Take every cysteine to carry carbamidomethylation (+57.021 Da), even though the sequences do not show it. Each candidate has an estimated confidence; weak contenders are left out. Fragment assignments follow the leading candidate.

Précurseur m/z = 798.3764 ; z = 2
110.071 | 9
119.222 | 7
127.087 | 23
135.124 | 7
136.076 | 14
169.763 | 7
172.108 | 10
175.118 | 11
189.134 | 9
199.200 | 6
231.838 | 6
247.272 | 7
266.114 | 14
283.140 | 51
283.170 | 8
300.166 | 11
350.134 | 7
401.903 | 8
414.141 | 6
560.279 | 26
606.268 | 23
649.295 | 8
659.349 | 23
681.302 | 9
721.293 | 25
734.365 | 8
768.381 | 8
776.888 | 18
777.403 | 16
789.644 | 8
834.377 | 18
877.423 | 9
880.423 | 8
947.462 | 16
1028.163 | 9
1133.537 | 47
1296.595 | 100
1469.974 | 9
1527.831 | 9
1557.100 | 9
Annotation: 175.118 [y1]; 606.268 [y5]; 721.293 [y6]; 834.377 [y7]; 947.462 [y8]; 1133.537 [y10]; 1296.595 [y11]; 300.166 [b2]; 649.295 [b5]; 283.140 [b2-17]; 350.134 [int. YGE]; 136.076 [immonium Y]
Ranked matches:
#1 K[+43.0058]QYGEIIDCSPSR [moderate]
#2 [+43.0058]-KQYGEIIDCSPSR [very weak]
The peaks do not settle the modification site.
Observed mass: 1594.738 Da

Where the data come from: Species sampled: Pseudomonas aeruginosa BWHPSA046. Sample conditions: strain: PAO1; material: total cell lysate; extract: streptavidin enrichment of desthiobiotin-clicked proteins. Proteolysis was carried out with trypsin. MS used: Q Exactive Plus. Processing: isotope clusters collapsed and converted to charge 1; other peaks left as measured.